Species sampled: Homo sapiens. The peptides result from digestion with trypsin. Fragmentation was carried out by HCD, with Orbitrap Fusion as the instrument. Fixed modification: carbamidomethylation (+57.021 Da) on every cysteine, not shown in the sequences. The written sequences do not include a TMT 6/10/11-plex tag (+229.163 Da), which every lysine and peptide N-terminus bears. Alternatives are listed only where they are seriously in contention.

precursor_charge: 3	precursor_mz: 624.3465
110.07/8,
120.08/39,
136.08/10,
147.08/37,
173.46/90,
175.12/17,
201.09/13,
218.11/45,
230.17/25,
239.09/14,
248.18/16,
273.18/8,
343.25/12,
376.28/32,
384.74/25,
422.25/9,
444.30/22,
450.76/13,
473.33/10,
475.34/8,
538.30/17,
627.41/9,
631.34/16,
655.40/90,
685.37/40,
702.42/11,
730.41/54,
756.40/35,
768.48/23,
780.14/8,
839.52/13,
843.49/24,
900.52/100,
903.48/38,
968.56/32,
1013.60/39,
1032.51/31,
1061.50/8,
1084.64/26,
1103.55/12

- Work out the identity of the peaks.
  655.40: b4, 685.37: y5, 120.08: imm. F, 903.48: y7, 756.40: y6, 968.56: b7, 1032.51: y8, 230.17: tag ion, 768.48: b5, 444.30: b2, 538.30: y4, 175.12: y1, 839.52: b6, 343.25: b1, 1103.55: y9, 136.08: imm. Y, 627.41: a4

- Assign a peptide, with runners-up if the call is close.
  1) ITPNLAEFAFSLYR (very strong, 99%)

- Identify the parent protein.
  Alpha-1-antitrypsin (SERPINA1, P01009), residues 50 to 63.

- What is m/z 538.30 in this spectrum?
  Ion y4 is the peak at m/z 538.30: the last 4 residues (SLYR), charge 1+.

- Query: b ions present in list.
  b1, b2, b4, b5, b6 and b7.